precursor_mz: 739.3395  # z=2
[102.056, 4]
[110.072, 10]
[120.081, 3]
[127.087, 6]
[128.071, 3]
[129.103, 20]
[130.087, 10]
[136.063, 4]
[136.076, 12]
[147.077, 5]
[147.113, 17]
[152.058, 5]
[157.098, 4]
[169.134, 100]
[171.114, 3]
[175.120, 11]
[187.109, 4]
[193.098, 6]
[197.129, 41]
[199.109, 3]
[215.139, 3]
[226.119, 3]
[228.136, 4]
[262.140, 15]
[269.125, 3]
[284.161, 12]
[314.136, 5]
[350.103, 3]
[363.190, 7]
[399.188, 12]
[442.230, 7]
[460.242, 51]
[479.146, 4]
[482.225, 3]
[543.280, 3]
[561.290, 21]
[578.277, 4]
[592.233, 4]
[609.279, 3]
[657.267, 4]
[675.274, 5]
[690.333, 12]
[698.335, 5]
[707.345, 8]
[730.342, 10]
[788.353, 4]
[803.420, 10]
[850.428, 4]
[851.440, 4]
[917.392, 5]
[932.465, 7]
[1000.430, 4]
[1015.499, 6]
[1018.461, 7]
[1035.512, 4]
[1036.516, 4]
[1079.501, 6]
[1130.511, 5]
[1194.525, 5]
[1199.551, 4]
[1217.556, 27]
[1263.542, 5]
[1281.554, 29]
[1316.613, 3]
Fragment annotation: {"147.113": "y1+", "262.140": "y2+", "363.190": "y3+", "460.242": "y4+", "561.290": "y5+", "690.333": "y6+", "803.420": "y7+", "932.465": "y8+", "1079.501": "y9+", "1194.525": "y10+", "1281.554": "y11+", "197.129": "b2+", "284.161": "b3+", "399.188": "b4+", "675.274": "b6+", "788.353": "b7+", "917.392": "b8+", "129.103": "y1-H2O+", "130.087": "y1-NH3+", "442.230": "y4-H2O+", "543.280": "y5-H2O+", "1015.499": "y9-CH4SO+", "1217.556": "y11-CH4SO+", "1263.542": "y11-H2O+", "482.225": "b5-CH4SO+", "1000.430": "b9-H2O+", "169.134": "a2+", "707.345": "precursor-CH4SO++", "730.342": "precursor-H2O++", "171.114": "internal TP-CO", "187.109": "internal VS", "199.109": "internal TP", "314.136": "internal PTD", "350.103": "internal SDM[+15.9949]", "479.146": "internal SDM[+15.9949]E", "102.056": "imm E"}
Interpretation: PVSDM[+15.9949]ELETPTDK
Certainty: confident, 99%
Elemental formula: C61H100N14O26S
Theoretical neutral mass: 1476.6654 Da
Precursor error: -0.6 ppm
Share of listed intensity explained: 78%
Cleavages seen: 11 of 12
Protein match: Multifunctional protein CAD (CAD, P27708)
Protein's organism: Homo sapiens
Neutral mass: 1476.664 Da

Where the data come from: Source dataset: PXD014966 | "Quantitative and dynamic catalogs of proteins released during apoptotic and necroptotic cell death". The sample comes from Homo sapiens. Sample details: time: 1 h; method: label-free. Digestion: trypsin. Tandem mass spectra were obtained by HCD.